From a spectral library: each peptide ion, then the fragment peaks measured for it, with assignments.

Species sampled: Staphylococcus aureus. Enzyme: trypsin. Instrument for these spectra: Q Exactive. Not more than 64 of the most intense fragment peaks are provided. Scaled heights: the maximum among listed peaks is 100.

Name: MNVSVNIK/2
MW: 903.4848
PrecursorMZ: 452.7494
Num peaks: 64
122.077 3
122.081 48
129.102 10 y1-18
130.086 7 y1-17
134.081 9
147.113 19 y1
158.092 5
159.059 5
175.119 3
185.165 4
186.123 15 int(NV-28)
198.087 4
200.139 9 int(NI-28)
201.069 30
214.119 19 int(NV)
218.095 6 a2
228.134 6 int(NI)
229.064 22 b2-17
246.090 65 b2
246.102 5
252.133 4
260.197 19 y2
268.165 4
283.140 7 int(NVS-18)
300.137 11
301.150 36 int(NVS)
303.154 4
317.165 3 a3
328.132 5 b3-17
345.160 3 b3
355.195 3
357.212 15 y3-17
370.203 7
374.239 40 y3
382.208 8
386.238 7
387.170 6
397.154 6
400.220 11 int(NVSV)
414.234 8 int(SVNI)
415.166 5 b4-17
420.234 5
435.197 4
435.229 4
461.393 3
473.308 39 y4
480.208 4
485.309 5
488.320 3
513.300 5
514.261 5
543.312 3 y5-17
560.339 100 y5
588.380 4
610.270 3
610.318 4
627.345 8
633.525 3
659.407 88 y6
669.390 9
718.425 5
756.423 31 y7-17
766.409 5
773.450 76 y7
Estimated probability: 0.99

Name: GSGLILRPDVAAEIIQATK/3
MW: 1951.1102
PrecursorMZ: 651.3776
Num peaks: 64
122.081 4
127.050 4 b2-18
129.102 4 y1-18
130.086 5 y1-17
143.118 6
145.061 5 b2
147.113 5 y1
184.072 16 b3-18
199.180 7
201.087 4 int(AE)
213.087 6 int(PD)
215.138 4
242.149 5 int(IQ)
248.160 16 y2
269.160 6
272.124 4 int(AAE)
287.171 33 a4
297.155 5 b4-18
315.166 19 b4
319.197 18 y3
355.234 8 int(IIQ)
382.244 5
400.255 9 a5
428.250 5 b5
447.256 24 y4
482.272 7 int(LRPD)
529.346 5
560.339 42 y5
595.355 9
624.869 4
631.350 5 b13-18^2+
639.704 5
673.423 33 y6
697.438 11 b7
765.463 9
784.454 7 y7-18
802.466 34 y7
836.500 4
852.455 14
864.532 5
873.503 32 y8
909.515 24 b9
944.541 15 y9
965.539 21
1006.602 4
1008.583 16 b10
1043.607 7 y10
1050.629 4
1078.623 22
1135.645 5
1150.656 13 b12
1191.705 6
1255.684 9 y12
1277.724 5
1279.696 15 b13
1319.767 5
1362.807 5
1411.788 20 y13
1524.873 90 y14
1620.946 7
1637.957 100 y15
1751.040 14 y16
1808.062 23 y17
1934.107 9
Estimated probability: 0.99